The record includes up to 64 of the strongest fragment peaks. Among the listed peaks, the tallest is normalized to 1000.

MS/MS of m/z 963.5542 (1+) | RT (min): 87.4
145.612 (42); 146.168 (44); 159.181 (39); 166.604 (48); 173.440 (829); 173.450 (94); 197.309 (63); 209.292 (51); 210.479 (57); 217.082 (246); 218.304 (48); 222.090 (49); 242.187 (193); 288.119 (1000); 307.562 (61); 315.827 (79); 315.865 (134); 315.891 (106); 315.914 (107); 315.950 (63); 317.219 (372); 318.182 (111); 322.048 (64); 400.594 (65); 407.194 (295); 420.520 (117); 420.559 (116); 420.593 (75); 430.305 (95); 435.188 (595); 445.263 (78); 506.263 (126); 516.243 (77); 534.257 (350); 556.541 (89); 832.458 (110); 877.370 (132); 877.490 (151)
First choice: SEAFVIKGL (prob. 99%)
Modifications: none
Molecular formula: C45H74N10O13
Monoisotopic mass: 962.5437 Da
Share of listed intensity explained: 56%
Species: Homo sapiens
Order taken from the database: S1-E2, K7-G8
Ion assignments:
145.612 (42) = n/a; 146.168 (44) = n/a; 159.181 (39) = n/a; 166.604 (48) = n/a; 173.440 (829) = n/a; 173.450 (94) = n/a; 197.309 (63) = n/a; 209.292 (51) = n/a; 210.479 (57) = n/a; 217.082 (246) = b2; 218.304 (48) = n/a; 222.090 (49) = n/a; 242.187 (193) = internal IK; 288.119 (1000) = b3; 307.562 (61) = n/a; 315.827 (79) = n/a; 315.865 (134) = n/a; 315.891 (106) = n/a; 315.914 (107) = n/a; 315.950 (63) = n/a; 317.219 (372) = y3; 318.182 (111) = internal AFV; 322.048 (64) = n/a; 400.594 (65) = n/a; 407.194 (295) = a4; 420.520 (117) = n/a; 420.559 (116) = n/a; 420.593 (75) = n/a; 430.305 (95) = y4; 435.188 (595) = b4; 445.263 (78) = n/a; 506.263 (126) = a5; 516.243 (77) = b5-H2O; 534.257 (350) = b5; 556.541 (89) = n/a; 832.458 (110) = b8; 877.370 (132) = n/a; 877.490 (151) = n/a

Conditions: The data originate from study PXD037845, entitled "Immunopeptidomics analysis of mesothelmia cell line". The sample was sourced from Homo sapiens. No protease was added before measurement. MS/MS acquired on Orbitrap Fusion.